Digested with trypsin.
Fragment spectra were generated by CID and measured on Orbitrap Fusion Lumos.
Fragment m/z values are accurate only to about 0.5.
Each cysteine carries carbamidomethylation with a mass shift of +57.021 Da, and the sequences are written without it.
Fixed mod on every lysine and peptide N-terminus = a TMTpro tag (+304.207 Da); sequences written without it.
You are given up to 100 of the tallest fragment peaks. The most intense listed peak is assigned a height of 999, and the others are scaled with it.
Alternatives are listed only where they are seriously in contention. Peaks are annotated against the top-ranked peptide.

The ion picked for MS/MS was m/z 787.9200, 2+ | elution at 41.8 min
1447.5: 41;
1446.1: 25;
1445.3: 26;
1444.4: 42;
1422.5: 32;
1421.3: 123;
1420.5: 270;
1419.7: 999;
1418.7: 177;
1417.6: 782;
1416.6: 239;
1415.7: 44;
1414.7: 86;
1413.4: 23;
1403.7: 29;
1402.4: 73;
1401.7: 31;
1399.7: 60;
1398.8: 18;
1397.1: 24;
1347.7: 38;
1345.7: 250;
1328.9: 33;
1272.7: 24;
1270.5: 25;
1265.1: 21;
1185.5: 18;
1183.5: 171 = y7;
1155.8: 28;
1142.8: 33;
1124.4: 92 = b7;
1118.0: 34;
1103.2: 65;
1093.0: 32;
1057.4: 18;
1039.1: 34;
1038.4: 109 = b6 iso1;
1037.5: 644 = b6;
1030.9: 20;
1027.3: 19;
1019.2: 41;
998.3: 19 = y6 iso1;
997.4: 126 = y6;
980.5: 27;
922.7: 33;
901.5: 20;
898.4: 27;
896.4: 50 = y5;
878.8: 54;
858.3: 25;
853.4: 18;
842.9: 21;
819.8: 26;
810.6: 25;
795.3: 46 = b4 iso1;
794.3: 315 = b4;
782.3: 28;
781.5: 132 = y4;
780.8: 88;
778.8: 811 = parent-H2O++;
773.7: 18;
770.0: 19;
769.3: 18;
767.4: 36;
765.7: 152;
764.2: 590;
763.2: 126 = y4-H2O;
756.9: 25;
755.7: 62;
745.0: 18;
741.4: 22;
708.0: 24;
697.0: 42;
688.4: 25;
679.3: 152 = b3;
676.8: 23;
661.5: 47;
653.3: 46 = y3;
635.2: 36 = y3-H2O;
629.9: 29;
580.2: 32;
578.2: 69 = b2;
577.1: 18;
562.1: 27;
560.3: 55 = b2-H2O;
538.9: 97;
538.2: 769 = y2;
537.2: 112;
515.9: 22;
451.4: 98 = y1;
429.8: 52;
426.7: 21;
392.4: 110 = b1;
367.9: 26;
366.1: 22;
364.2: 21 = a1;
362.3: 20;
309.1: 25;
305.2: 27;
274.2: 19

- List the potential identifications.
  SWTDQDSK [0.99]

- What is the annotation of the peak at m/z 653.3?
  m/z: 653.3 | Ion: y3 | Description: the last 3 residues (DSK), charge 1+

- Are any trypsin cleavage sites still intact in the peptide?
  Missed cleavages: none.